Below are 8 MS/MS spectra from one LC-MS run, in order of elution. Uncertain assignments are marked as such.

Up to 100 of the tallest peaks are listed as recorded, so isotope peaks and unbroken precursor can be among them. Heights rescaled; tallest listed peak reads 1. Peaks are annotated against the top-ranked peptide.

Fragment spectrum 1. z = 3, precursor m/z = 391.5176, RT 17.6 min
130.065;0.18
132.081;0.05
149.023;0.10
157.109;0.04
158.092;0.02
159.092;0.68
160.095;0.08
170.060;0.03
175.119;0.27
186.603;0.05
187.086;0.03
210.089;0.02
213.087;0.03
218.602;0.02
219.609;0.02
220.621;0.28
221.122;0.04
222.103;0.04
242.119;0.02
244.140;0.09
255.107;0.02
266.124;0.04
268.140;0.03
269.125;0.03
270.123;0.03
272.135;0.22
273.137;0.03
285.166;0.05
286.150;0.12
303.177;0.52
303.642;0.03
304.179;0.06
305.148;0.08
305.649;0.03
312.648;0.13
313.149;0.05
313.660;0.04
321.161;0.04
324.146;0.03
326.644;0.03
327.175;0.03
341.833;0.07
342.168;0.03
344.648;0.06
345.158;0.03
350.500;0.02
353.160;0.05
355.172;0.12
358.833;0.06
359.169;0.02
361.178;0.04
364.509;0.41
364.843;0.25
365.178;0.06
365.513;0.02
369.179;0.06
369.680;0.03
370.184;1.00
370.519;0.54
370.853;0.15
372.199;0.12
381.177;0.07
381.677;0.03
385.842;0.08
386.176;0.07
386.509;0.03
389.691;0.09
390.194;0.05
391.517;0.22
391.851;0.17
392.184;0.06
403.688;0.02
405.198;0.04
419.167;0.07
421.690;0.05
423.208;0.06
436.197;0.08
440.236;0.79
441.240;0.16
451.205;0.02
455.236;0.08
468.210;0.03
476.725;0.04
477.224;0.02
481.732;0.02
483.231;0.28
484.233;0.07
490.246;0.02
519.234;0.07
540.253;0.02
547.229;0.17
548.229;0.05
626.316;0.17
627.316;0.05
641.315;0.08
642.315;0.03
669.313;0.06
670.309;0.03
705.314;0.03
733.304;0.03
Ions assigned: 175.119 -> y(1), 303.177 -> y(2), 440.236 -> y(3), 220.621 -> y(3)++, 626.316 -> y(4), 313.660 -> y(4)++, 451.205 -> y(6)++, 272.135 -> b(2), 419.167 -> b(3), 210.089 -> b(3)++, 547.229 -> b(4), 733.304 -> b(5), 157.109 -> y(1)-H2O, 158.092 -> y(1)-NH3, 285.166 -> y(2)-H2O, 286.150 -> y(2)-NH3, 423.208 -> y(3)-NH3, 305.148 -> y(4)-NH3++, 369.179 -> y(5)-NH3++, 255.107 -> b(2)-NH3, 355.172 -> b(3)-CH4SO, 483.231 -> b(4)-CH4SO, 669.313 -> b(5)-CH4SO, 244.140 -> a(2), 519.234 -> a(4), 705.314 -> a(5), 370.184 -> p-CH4SO+++, 385.842 -> p-NH3+++, 391.517 -> p+++, 266.124 -> internal-HQ, 324.146 -> internal-WH, 159.092 -> W immonium, 160.095 -> W immonium isotope, 221.122 -> y(3)++ isotope, 273.137 -> b(2) isotope, 304.179 -> y(2) isotope, 305.649 -> y(4)-NH3++ isotope, 369.680 -> y(5)-NH3++ isotope, 370.519 -> p-CH4SO+++ isotope, 370.853 -> p-CH4SO+++ 2nd isotope, 386.176 -> p-NH3+++ isotope, 386.509 -> p-NH3+++ 2nd isotope, 391.851 -> p+++ isotope, 392.184 -> p+++ 2nd isotope, 441.240 -> y(3) isotope, 484.233 -> b(4)-CH4SO isotope, 548.229 -> b(4) isotope, 627.316 -> y(4) isotope
Putative peptide: RDM(+15.99)QWHQR, near certain
Modified residues: oxidation on M3
Monoisotopic mass: 1171.5305 Da
Share of listed intensity explained: 71%
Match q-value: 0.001
Protein's organism: Bos taurus
Order taken from the database: R1-D2

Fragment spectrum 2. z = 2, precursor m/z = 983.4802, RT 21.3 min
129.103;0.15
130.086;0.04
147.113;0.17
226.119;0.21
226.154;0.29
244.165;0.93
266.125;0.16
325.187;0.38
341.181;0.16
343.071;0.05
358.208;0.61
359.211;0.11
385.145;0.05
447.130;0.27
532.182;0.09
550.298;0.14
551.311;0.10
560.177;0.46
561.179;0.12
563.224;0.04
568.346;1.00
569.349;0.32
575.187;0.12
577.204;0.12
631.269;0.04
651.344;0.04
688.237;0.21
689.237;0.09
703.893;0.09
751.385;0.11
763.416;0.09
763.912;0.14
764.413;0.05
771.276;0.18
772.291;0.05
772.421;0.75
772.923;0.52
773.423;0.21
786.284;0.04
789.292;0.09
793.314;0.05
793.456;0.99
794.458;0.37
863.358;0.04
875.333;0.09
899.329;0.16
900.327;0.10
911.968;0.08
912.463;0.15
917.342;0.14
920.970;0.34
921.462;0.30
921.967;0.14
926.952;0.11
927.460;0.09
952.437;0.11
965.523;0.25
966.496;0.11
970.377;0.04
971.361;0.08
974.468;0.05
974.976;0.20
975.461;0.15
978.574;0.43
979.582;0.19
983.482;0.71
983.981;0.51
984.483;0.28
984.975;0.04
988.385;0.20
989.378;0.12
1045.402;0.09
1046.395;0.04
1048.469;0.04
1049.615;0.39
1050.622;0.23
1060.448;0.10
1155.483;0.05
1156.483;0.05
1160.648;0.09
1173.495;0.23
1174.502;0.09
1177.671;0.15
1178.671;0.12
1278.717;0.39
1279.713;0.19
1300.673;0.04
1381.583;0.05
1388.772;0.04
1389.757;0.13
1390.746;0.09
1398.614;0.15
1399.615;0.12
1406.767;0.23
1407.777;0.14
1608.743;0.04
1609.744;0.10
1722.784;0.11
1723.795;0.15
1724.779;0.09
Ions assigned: 147.113 -> y(1), 244.165 -> y(2), 358.208 -> y(3), 568.346 -> y(5), 793.456 -> y(7), 978.574 -> y(9), 1049.615 -> y(10), 1177.671 -> y(11), 1278.717 -> y(12), 1406.767 -> y(13), 703.893 -> y(13)++, 772.421 -> y(14)++, 129.103 -> y(1)-H2O, 130.086 -> y(1)-NH3, 226.154 -> y(2)-H2O, 341.181 -> y(3)-NH3, 1160.648 -> y(11)-NH3, 1388.772 -> y(13)-H2O, 1389.757 -> y(13)-NH3, 763.416 -> y(14)-H2O++, 763.912 -> y(14)-NH3++, 226.119 -> internal-PQ, 266.125 -> internal-HQ, 325.187 -> internal-PLN, 550.298 -> internal-PQPLN, 359.211 -> y(3) isotope, 569.349 -> y(5) isotope, 764.413 -> y(14)-NH3++ isotope, 772.923 -> y(14)++ isotope, 773.423 -> y(14)++ 2nd isotope, 794.458 -> y(7) isotope, 979.582 -> y(9) isotope, 1050.622 -> y(10) isotope, 1178.671 -> y(11) isotope, 1279.713 -> y(12) isotope, 1407.777 -> y(13) isotope
Putative peptide: M(+15.99)ASDHQTQAGKPQPLNPK picked at isotope +2, very likely
Modified residues: oxidation on M1
Monoisotopic mass: 1962.9582 Da
Share of listed intensity explained: 55%
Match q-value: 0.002
Protein's organism: Bos taurus
Order taken from the database: M1-D4, G10-K11, P12-Q13, P14-L15

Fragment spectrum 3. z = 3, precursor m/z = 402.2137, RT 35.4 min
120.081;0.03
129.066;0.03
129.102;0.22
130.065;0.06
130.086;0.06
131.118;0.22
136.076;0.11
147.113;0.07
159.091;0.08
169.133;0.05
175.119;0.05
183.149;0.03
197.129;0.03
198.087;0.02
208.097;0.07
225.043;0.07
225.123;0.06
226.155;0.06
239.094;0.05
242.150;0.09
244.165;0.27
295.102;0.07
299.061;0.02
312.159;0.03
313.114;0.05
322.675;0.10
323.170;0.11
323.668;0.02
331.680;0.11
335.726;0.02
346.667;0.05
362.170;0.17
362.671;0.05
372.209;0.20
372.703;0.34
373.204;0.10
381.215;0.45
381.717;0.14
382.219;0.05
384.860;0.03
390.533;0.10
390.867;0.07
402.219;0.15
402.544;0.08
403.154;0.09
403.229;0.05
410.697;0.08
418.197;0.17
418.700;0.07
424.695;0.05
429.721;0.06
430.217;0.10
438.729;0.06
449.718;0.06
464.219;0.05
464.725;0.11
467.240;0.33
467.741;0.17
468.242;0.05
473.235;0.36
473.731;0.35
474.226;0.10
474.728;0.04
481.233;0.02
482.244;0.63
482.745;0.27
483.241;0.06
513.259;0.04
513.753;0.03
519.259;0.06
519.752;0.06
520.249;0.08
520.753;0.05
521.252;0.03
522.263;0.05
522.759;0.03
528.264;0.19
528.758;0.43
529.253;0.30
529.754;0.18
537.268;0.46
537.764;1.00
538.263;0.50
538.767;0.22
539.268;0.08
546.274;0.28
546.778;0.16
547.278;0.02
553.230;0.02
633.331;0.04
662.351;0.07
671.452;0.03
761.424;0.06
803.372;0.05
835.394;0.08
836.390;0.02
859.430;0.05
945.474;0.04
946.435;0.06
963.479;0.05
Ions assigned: none
Putative peptide: no reliable match

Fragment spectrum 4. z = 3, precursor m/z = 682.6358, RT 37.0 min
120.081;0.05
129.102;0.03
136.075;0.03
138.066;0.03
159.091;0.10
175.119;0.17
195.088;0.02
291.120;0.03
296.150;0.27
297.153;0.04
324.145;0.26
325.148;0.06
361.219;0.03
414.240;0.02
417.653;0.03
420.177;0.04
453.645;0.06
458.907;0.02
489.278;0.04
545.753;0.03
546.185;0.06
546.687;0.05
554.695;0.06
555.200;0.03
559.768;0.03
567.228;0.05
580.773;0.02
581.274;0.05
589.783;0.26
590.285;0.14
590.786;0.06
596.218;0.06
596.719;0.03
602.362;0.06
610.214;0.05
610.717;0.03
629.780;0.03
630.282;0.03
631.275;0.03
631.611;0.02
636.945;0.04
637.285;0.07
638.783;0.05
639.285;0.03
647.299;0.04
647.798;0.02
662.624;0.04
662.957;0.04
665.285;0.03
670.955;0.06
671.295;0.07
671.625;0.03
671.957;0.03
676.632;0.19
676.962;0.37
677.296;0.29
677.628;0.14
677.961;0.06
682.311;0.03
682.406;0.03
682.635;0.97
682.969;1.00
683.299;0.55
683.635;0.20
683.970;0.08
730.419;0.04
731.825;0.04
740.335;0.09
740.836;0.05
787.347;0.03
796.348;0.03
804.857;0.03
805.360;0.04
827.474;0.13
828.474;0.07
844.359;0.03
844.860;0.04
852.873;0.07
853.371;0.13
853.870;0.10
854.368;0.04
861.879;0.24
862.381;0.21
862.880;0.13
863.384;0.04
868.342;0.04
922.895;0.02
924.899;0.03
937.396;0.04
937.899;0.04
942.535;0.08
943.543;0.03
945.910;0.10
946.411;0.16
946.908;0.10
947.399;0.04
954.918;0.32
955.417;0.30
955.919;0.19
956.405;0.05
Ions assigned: 175.119 -> y(1), 361.219 -> y(3), 489.278 -> y(4), 602.362 -> y(5), 730.419 -> y(6), 827.474 -> y(7), 414.240 -> y(7)++, 647.299 -> y(11)++, 740.335 -> y(12)++, 804.857 -> y(13)++, 861.879 -> y(14)++, 954.918 -> y(15)++, 636.945 -> y(15)+++, 324.145 -> b(2), 567.228 -> b(4), 453.645 -> b(6)++, 546.185 -> b(8)++, 610.214 -> b(9)++, 638.783 -> y(11)-NH3++, 731.825 -> y(12)-NH3++, 796.348 -> y(13)-NH3++, 852.873 -> y(14)-H2O++, 853.371 -> y(14)-NH3++, 945.910 -> y(15)-H2O++, 946.411 -> y(15)-NH3++, 420.177 -> b(3)-H2O, 296.150 -> a(2), 676.632 -> p-H2O+++, 676.962 -> p-NH3+++, 682.635 -> p+++, 159.091 -> W immonium, 297.153 -> a(2) isotope, 325.148 -> b(2) isotope, 546.687 -> b(8)++ isotope, 610.717 -> b(9)++ isotope, 639.285 -> y(11)-NH3++ isotope, 647.798 -> y(11)++ isotope, 677.296 -> p-NH3+++ isotope, 677.628 -> p-NH3+++ 2nd isotope, 677.961 -> p-NH3+++ 3rd isotope, 682.969 -> p+++ isotope, 683.299 -> p+++ 2nd isotope, 683.635 -> p+++ 3rd isotope, 740.836 -> y(12)++ isotope, 805.360 -> y(13)++ isotope, 828.474 -> y(7) isotope, 853.870 -> y(14)-NH3++ isotope, 854.368 -> y(14)-NH3++ 2nd isotope, 862.381 -> y(14)++ isotope, 862.880 -> y(14)++ 2nd isotope, 863.384 -> y(14)++ 3rd isotope, 946.908 -> y(15)-NH3++ isotope, 955.417 -> y(15)++ isotope, 955.919 -> y(15)++ 2nd isotope
Putative peptide: HWNEWDANQPQLQSVR with a calcium ion in place of two protons (+37.947 Da) (unlocalised), very likely
Protein's organism: Bos taurus

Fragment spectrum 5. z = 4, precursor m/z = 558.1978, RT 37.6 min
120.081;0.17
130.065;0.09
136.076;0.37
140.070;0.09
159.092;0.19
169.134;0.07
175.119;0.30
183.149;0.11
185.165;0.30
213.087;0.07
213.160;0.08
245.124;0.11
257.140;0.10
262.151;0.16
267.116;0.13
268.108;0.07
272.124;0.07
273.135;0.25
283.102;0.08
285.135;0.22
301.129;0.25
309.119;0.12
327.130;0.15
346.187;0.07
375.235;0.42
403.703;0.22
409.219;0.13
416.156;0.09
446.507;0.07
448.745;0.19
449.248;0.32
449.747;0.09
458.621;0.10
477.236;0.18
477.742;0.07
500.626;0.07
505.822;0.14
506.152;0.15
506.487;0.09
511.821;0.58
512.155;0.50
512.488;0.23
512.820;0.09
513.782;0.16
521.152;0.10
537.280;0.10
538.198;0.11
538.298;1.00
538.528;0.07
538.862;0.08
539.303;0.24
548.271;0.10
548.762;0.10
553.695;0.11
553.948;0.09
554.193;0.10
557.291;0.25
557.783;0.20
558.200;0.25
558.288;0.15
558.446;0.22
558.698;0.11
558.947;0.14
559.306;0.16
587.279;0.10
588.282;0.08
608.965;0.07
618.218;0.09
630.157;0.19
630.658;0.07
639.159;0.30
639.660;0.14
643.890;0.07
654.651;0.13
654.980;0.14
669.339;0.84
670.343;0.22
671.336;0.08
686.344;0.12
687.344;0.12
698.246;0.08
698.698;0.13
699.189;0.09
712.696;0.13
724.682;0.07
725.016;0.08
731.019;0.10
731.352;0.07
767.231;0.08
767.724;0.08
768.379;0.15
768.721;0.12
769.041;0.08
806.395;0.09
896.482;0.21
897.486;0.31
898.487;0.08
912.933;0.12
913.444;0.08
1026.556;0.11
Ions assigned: 175.119 -> y(1), 262.151 -> y(2), 375.235 -> y(3), 538.298 -> y(4), 669.339 -> y(5), 806.395 -> y(6), 403.703 -> y(6)++, 477.236 -> y(7)++, 538.198 -> y(12)+++, 643.890 -> y(15)+++, 698.246 -> y(16)+++, 301.129 -> b(2), 416.156 -> b(3), 618.218 -> b(5), 639.159 -> b(10)++, 712.696 -> b(11)++, 521.152 -> b(12)+++, 245.124 -> y(2)-NH3, 630.157 -> b(10)-H2O++, 273.135 -> a(2), 553.695 -> p-H2O++++, 558.200 -> p++++, 257.140 -> internal-FH-CO, 285.135 -> internal-FH, 120.081 -> F immonium, 136.076 -> Y immonium, 477.742 -> y(7)++ isotope, 538.528 -> y(12)+++ isotope, 538.862 -> y(12)+++ 2nd isotope, 539.303 -> y(4) isotope, 553.948 -> p-H2O++++ isotope, 558.446 -> p++++ isotope, 558.698 -> p++++ 2nd isotope, 558.947 -> p++++ 3rd isotope, 630.658 -> b(10)-H2O++ isotope, 639.660 -> b(10)++ isotope, 670.343 -> y(5) isotope
Putative peptide: HYDSDC(+57.02)DC(+57.02)ADFHMYLSR + a calcium ion in place of two protons (+37.947 Da) (site open), very likely
Protein's organism: Bos taurus

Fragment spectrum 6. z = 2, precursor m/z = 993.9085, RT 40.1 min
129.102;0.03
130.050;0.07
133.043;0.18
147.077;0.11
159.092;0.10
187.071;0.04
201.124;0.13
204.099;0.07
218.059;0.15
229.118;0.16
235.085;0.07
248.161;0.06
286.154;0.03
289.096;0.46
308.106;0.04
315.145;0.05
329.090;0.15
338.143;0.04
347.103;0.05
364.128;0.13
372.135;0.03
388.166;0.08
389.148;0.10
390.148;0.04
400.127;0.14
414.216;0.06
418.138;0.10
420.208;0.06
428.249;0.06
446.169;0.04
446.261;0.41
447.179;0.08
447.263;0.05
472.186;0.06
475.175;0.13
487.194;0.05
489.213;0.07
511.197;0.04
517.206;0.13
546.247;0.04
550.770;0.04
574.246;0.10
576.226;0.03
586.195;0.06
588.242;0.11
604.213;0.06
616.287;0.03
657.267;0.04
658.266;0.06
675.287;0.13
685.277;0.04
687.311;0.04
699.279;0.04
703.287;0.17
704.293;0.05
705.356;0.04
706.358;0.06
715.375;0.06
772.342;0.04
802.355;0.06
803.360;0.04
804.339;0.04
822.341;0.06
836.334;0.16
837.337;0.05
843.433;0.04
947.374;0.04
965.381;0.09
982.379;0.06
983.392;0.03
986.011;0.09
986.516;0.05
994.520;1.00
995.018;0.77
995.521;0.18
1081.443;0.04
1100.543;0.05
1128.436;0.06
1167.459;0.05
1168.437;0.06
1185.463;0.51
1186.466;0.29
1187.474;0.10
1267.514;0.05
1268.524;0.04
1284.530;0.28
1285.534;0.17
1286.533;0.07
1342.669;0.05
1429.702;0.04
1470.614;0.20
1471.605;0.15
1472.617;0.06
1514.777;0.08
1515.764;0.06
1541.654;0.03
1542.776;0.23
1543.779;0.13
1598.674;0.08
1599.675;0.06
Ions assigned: 147.077 -> y(1), 204.099 -> y(2), 364.128 -> y(3), 511.197 -> y(4), 699.279 -> y(6), 836.334 -> y(7), 965.381 -> y(8), 1128.436 -> y(9), 1185.463 -> y(10), 1284.530 -> y(11), 1470.614 -> y(12), 1541.654 -> y(13), 1598.674 -> y(14), 229.118 -> b(2), 389.148 -> b(3), 446.169 -> b(4), 517.206 -> b(5), 703.287 -> b(6), 802.355 -> b(7), 130.050 -> y(1)-NH3, 187.071 -> y(2)-NH3, 347.103 -> y(3)-NH3, 947.374 -> y(8)-H2O, 1167.459 -> y(10)-H2O, 1168.437 -> y(10)-NH3, 1267.514 -> y(11)-NH3, 685.277 -> b(6)-H2O, 201.124 -> a(2), 489.213 -> a(5), 289.096 -> internal-C(+57.02)GA, 315.145 -> internal-GAW, 414.216 -> internal-GAWV, 418.138 -> internal-EC(+57.02)GA, 475.175 -> internal-C(+57.02)GAW, 487.194 -> internal-GYEH, 133.043 -> C(cam) immonium, 159.092 -> W immonium, 390.148 -> b(3) isotope, 704.293 -> b(6) isotope, 803.360 -> b(7) isotope, 837.337 -> y(7) isotope, 1186.466 -> y(10) isotope, 1187.474 -> y(10) 2nd isotope, 1268.524 -> y(11)-NH3 isotope, 1285.534 -> y(11) isotope, 1286.533 -> y(11) 2nd isotope, 1471.605 -> y(12) isotope, 1472.617 -> y(12) 2nd isotope, 1599.675 -> y(14) isotope
Putative peptide: VEC(+57.02)GAWVGYEHTSFC(+57.02)GQ, near certain
Modified residues: carbamidomethylation on C3 and carbamidomethylation on C15
Monoisotopic mass: 1985.8036 Da
Share of listed intensity explained: 49%
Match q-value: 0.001
Protein's organism: Bos taurus
Order taken from the database: V1-E2, T12-S13

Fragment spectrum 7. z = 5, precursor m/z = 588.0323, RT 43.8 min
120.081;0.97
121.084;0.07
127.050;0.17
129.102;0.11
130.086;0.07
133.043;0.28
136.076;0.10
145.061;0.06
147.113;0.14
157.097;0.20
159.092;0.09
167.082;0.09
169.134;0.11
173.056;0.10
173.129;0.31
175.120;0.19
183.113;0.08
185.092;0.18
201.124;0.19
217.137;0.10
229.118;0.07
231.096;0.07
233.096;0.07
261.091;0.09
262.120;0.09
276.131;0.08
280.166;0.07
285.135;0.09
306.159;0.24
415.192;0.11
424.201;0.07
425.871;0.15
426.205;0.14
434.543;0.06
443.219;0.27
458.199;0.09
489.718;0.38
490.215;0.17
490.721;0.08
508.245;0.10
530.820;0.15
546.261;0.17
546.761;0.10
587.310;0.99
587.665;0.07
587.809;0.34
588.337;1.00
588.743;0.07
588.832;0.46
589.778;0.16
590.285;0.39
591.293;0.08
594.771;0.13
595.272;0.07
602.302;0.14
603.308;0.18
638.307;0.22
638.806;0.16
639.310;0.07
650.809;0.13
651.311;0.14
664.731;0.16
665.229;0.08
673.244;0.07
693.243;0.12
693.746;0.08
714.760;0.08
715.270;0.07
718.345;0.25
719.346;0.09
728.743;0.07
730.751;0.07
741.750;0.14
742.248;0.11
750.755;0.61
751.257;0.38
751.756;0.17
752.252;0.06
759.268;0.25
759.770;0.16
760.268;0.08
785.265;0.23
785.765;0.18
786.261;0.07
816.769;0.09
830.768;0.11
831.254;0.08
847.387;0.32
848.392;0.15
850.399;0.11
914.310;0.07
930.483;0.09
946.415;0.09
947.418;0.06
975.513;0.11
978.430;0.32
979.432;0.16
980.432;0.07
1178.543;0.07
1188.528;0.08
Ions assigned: 175.120 -> y(1), 306.159 -> y(2), 443.219 -> y(3), 590.285 -> y(4), 718.345 -> y(5), 847.387 -> y(6), 424.201 -> y(6)++, 978.430 -> y(7), 489.718 -> y(7)++, 546.261 -> y(8)++, 1178.543 -> y(9), 589.778 -> y(9)++, 638.307 -> y(10)++, 425.871 -> y(10)+++, 415.192 -> y(6)-H2O++, 914.310 -> b(15)-H2O++, 120.081 -> F immonium, 133.043 -> C(cam) immonium, 121.084 -> F immonium isotope, 426.205 -> y(10)+++ isotope, 490.215 -> y(7)++ isotope, 490.721 -> y(7)++ 2nd isotope, 546.761 -> y(8)++ isotope, 591.293 -> y(4) isotope, 638.806 -> y(10)++ isotope, 639.310 -> y(10)++ 2nd isotope, 719.346 -> y(5) isotope, 848.392 -> y(6) isotope, 979.432 -> y(7) isotope, 980.432 -> y(7) 2nd isotope
Putative peptide: DFNGQM(+15.99)HETT(+79.97)EDC(+57.02)PSIMEQFHMR, toss-up; alternatively DFNGQM(+15.99)HET(+79.97)TEDC(+57.02)PSIMEQFHMR, toss-up
Protein's organism: Bos taurus

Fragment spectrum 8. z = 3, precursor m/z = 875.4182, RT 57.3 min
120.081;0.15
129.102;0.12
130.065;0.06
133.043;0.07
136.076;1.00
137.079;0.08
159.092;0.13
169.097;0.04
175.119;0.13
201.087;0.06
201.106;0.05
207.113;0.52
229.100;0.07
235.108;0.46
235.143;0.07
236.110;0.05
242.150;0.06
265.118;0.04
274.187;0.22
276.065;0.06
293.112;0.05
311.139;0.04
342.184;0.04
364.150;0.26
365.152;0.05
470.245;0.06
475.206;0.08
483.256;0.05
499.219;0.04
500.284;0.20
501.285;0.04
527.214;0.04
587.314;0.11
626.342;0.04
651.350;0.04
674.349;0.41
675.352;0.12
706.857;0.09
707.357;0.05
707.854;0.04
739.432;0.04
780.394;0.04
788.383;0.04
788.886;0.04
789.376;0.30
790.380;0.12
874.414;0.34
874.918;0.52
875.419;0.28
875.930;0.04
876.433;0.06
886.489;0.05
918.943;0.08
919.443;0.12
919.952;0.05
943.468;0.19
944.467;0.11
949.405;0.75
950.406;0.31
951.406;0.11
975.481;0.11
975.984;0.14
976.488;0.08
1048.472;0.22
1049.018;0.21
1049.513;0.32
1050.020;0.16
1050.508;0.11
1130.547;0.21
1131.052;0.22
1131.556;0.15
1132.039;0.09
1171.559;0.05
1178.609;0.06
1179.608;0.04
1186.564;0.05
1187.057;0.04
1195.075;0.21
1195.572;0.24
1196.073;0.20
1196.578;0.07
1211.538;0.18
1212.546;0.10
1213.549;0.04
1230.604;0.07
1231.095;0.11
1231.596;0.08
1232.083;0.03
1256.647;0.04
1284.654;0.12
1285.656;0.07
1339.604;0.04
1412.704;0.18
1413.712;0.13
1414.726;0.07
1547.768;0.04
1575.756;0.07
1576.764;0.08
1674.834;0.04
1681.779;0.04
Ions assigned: 175.119 -> y(1), 274.187 -> y(2), 500.284 -> y(4), 587.314 -> y(5), 674.349 -> y(6), 789.376 -> y(7), 949.405 -> y(8), 475.206 -> y(8)++, 1048.472 -> y(9), 1211.538 -> y(10), 1339.604 -> y(11), 918.943 -> y(15)++, 975.481 -> y(16)++, 1049.018 -> y(17)++, 1130.547 -> y(18)++, 1195.075 -> y(19)++, 235.108 -> b(2), 364.150 -> b(3), 527.214 -> b(4), 943.468 -> b(7), 1171.559 -> b(9), 1284.654 -> b(10), 1412.704 -> b(11), 706.857 -> b(11)++, 1575.756 -> b(12), 788.383 -> b(12)++, 1674.834 -> b(13), 483.256 -> y(4)-NH3, 1186.564 -> y(19)-NH3++, 207.113 -> a(2), 499.219 -> a(4), 1256.647 -> a(10), 1547.768 -> a(12), 201.087 -> internal-AE, 201.106 -> internal-PM-CO, 229.100 -> internal-PM, 242.150 -> internal-LQ, 265.118 -> internal-EY-CO, 276.065 -> internal-C(+57.02)D, 293.112 -> internal-EY, 311.139 -> internal-YF, 342.184 -> internal-PML, 470.245 -> internal-PMLQ, 120.081 -> F immonium, 133.043 -> C(cam) immonium, 136.076 -> Y immonium, 137.079 -> Y immonium isotope, 236.110 -> b(2) isotope, 365.152 -> b(3) isotope, 501.285 -> y(4) isotope, 675.352 -> y(6) isotope, 707.357 -> b(11)++ isotope, 707.854 -> b(11)++ 2nd isotope, 788.886 -> b(12)++ isotope, 790.380 -> y(7) isotope, 919.443 -> y(15)++ isotope, 919.952 -> y(15)++ 2nd isotope, 944.467 -> b(7) isotope, 950.406 -> y(8) isotope, 951.406 -> y(8) 2nd isotope, 975.984 -> y(16)++ isotope, 976.488 -> y(16)++ 2nd isotope, 1049.513 -> y(17)++ isotope, 1050.020 -> y(17)++ 2nd isotope, 1131.052 -> y(18)++ isotope, 1131.556 -> y(18)++ 2nd isotope, 1187.057 -> y(19)-NH3++ isotope, 1195.572 -> y(19)++ isotope, 1196.073 -> y(19)++ 2nd isotope, 1196.578 -> y(19)++ 3rd isotope, 1212.546 -> y(10) isotope, 1213.549 -> y(10) 2nd isotope, 1285.656 -> b(10) isotope, 1413.712 -> b(11) isotope, 1414.726 -> b(11) 2nd isotope, 1576.764 -> b(12) isotope
Putative peptide: YAEYFLRPMLQYVC(+57.02)DSSPEVR picked at isotope +1, near certain
Modified residues: carbamidomethylation on C14
Monoisotopic mass: 2622.2247 Da
Share of listed intensity explained: 81%
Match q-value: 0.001
Protein's organism: Bos taurus
Order taken from the database: Y1-A2, P8-M9, P18-E19

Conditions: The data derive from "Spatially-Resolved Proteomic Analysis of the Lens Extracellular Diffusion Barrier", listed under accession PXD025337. Organism of origin: Bos taurus. Recorded for this sample: material: lens cortex (laser capture microdissected). Peptides were produced with trypsin as the protease. Note that the data were acquired on Q Exactive Plus with HCD fragmentation.